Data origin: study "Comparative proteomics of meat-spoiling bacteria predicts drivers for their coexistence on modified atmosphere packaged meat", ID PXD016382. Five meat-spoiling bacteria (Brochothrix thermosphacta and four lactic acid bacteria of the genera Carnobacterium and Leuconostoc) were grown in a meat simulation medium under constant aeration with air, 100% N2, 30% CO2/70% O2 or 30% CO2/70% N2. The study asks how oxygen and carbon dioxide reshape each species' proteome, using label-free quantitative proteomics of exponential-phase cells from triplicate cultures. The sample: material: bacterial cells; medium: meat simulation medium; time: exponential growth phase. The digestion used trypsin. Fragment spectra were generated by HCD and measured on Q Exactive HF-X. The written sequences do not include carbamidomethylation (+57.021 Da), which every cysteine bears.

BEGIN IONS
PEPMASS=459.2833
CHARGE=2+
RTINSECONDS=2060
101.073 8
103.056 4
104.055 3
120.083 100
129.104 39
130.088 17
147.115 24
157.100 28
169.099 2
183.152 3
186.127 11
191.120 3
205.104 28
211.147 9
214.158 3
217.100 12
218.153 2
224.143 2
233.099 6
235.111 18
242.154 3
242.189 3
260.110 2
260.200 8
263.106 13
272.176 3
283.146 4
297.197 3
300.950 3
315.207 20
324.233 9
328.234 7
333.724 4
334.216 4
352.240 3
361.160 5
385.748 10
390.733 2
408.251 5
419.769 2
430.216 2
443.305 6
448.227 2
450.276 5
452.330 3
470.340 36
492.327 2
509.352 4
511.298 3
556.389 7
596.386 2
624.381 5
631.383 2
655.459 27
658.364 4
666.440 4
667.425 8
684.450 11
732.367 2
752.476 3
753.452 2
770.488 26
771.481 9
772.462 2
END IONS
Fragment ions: 147.115 (y1 +K) | 260.200 (y2 +L) | 470.340 (y4 +PL) | 655.459 (y6 +GK) | 328.234 (y6^2+) | 770.488 (y7 +D) | 385.748 (y7^2+) | 263.106 (b2 +FD) | 448.227 (b4 +GK) | 658.364 (b6 +PL) | 129.104 (y1-18) | 130.088 (y1-17) | 242.189 (y2-18) | 452.330 (y4-18) | 752.476 (y7-18) | 430.216 (b4-18) | 235.111 (a2) | 450.276 (p-18^2+) | 183.152 (int. PL-28) | 186.127 (int. GK) | 211.147 (int. PL) | 324.233 (int. PLL) | 120.083 (F immonium)
Possible peptides:
1) FDGKPLLK [secure, 99%]
Elemental formula: C44H72N10O11; Theoretical neutral mass: 916.5382 Da; Residues the ladder does not order: G3-K4, P5-L6